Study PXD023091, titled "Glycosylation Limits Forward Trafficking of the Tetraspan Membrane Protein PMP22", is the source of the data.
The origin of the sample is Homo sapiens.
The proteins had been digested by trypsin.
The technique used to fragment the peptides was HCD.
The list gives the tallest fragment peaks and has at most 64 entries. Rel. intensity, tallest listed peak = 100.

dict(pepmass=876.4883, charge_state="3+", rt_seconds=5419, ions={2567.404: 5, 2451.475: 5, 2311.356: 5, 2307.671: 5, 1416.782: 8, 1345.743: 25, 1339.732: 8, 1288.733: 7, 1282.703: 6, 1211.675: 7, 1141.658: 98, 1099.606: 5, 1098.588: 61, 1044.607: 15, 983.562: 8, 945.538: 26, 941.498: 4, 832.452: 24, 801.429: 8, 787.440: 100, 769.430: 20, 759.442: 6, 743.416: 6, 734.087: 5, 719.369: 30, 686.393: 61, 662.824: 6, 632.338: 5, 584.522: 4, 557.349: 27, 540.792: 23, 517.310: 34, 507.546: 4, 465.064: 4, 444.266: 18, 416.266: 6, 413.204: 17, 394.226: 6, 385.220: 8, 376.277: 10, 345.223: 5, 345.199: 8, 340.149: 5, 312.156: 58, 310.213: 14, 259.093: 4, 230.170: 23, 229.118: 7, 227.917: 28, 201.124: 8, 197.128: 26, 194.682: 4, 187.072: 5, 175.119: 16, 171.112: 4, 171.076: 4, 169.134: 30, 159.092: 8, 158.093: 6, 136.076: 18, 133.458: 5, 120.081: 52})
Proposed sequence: (tmt)-DVLETPVDLAGFPVLLSDTAGLR
Confidence: confident
Chemical formula: C116[13C]4H196N27[15N]O37
Theoretical neutral mass: 2626.4421 Da
Precursor error: +0.4 ppm
Bonds covered: 20 of 22
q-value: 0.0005
Species: Homo sapiens
Order not shown by the fragments: P6-V7, G21-L22
Fragment ions: [(120.081, "imm. F"), (158.093, "y1-NH3"), (169.134, "internal PV-CO"), (171.112, "internal GL"), (175.119, "y1"), (197.128, "internal PV"), (201.124, "internal LS"), (229.118, "internal DL"), (230.170, "whole tag"), (310.213, "internal PVL"), (312.156, "internal PVD"), (345.199, "b1"), (345.223, "y3"), (413.204, "internal TPVD"), (416.266, "y4"), (444.266, "b2"), (517.310, "y5"), (557.349, "b3"), (632.338, "y6"), (686.393, "b4"), (719.369, "y7"), (759.442, "a5"), (769.430, "b5-H2O"), (787.440, "b5"), (832.452, "y8"), (945.538, "y9"), (983.562, "b7"), (1044.607, "y10"), (1098.588, "b8"), (1141.658, "y11"), (1211.675, "b9"), (1282.703, "b10"), (1288.733, "y12"), (1339.732, "b11"), (1345.743, "y13"), (1416.782, "y14")]